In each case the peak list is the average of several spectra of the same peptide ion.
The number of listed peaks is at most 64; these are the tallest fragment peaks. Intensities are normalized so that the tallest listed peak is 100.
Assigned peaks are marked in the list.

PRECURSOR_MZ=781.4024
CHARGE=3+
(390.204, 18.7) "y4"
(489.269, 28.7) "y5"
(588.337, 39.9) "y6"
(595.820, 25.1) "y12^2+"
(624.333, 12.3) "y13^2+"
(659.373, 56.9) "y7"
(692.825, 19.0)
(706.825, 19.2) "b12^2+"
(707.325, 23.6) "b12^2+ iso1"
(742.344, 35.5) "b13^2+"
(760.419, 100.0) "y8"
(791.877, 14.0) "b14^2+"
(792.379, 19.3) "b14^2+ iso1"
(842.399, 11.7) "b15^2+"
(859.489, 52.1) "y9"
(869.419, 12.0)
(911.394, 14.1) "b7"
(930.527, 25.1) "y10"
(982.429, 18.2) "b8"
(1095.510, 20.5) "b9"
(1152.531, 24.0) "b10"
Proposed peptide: DWPHFVEALGPYAVTAVVAGSR
Confidence: confident
Molecular formula: C109H160N28O30; Calculated mass: 2341.1855 Da; Intensity explained: 95%; Cleavages seen: 11 of 21; Order not shown by the fragments: D1-E7, P11-Y12, A19-R22

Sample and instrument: Origin (species): Zea mays. Spectra were acquired by CID fragmentation.